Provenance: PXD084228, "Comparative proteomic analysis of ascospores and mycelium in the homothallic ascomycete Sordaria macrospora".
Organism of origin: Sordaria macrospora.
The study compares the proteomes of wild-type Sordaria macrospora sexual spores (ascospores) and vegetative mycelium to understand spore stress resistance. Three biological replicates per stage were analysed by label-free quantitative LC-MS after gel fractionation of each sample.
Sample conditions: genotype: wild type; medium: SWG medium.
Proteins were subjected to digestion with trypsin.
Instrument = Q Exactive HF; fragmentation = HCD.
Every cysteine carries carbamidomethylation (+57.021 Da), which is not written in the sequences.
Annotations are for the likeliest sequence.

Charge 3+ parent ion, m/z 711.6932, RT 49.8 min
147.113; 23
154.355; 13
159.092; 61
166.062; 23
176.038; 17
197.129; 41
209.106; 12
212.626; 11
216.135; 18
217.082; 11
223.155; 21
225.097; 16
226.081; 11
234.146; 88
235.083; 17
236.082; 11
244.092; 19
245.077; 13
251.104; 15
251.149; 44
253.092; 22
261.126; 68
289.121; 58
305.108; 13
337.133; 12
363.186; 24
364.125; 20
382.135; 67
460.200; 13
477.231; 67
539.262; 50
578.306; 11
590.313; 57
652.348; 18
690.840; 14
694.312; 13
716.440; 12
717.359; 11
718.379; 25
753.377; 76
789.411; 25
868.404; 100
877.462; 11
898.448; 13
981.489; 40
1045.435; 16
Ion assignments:
868.404: y7
234.146: y2
753.377: y6
261.126: a2
477.231: y4
289.121: b2
590.313: y5
539.262: b4
251.149: LH internal
981.489: y8
363.186: y3
147.113: y1
223.155: LH-CO internal
244.092: NE internal
652.348: b5
216.135: y2-H2O
176.038: b1
690.840: b11++
460.200: y4-NH3
245.077: DE internal
716.440: b6-CH4SO
877.462: b7-H2O
217.082: ES internal
226.081: NE-H2O internal
Candidate sequences:
1. [+27.9949]-M[+15.9949]ILHLKDEQLDYLNESK, 90%
PTMs: formylation on the N-terminus and oxidation on M1
Formula: C93H149N23O32S
Theoretical neutral mass: 2132.0460 Da
Mass error: +5.5 ppm
Matched intensity: 65%
Bond coverage: 12 of 16
Protein match: Histidine kinase/HSP90-like ATPase domain-containing protein (SMACR_04445, A0A8S8ZWW4)
Residues: 174-190
Order taken from the database: L3-H4, K6-Q9